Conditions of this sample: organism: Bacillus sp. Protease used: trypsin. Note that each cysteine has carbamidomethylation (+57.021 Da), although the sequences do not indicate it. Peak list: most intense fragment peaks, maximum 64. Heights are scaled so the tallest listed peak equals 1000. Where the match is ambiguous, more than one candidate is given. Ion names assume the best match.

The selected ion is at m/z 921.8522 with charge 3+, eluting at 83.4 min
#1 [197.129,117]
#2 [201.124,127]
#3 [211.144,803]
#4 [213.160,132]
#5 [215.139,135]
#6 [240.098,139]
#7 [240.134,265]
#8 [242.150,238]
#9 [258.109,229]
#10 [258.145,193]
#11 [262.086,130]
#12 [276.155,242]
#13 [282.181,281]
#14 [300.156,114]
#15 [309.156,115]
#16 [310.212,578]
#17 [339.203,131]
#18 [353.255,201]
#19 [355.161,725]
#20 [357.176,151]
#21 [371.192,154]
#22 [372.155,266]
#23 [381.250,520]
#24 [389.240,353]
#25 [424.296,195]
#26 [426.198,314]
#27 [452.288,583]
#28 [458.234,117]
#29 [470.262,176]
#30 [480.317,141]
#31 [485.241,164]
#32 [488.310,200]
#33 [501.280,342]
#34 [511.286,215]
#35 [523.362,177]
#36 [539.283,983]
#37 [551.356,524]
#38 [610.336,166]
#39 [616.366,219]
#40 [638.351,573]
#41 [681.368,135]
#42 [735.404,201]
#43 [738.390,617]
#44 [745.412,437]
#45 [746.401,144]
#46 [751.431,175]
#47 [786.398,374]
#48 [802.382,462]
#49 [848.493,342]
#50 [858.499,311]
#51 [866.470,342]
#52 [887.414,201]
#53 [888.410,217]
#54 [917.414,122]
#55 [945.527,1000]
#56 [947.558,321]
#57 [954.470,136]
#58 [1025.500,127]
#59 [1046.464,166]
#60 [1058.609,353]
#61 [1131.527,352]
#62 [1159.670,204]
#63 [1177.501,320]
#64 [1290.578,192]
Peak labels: int. PAA (240.13), b3+ (242.15), int. AAD (258.11), y2-H2O+ (258.15), y2+ (276.16), int. APL (282.18), int. DAL (300.16), int. PLV (310.21), b4+ (339.20), int. PAAD (355.16), int. EQV (357.18), int. IEQ (371.19), int. VAPL (381.25), y3+ (389.24), int. PAADA (426.20), b5+ (452.29), int. IEQV (470.26), y4+ (488.31), a6+ (523.36), int. PAADAL (539.28), b6+ (551.36), y5+ (616.37), y6+ (745.41), y7+ (858.50), y8+ (945.53), y9+ (1058.61), y10+ (1159.67)
Suggested sequence: AVAPLVPAADALVLDSTTLSIEQVIEK (0.99)
Theoretical neutral mass: 2762.5317 Da
Precursor error: +1.1 ppm
Backbone bonds with an ion: 13 of 26
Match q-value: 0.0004
Order taken from the database: A1-A3, P7-T17, E26-K27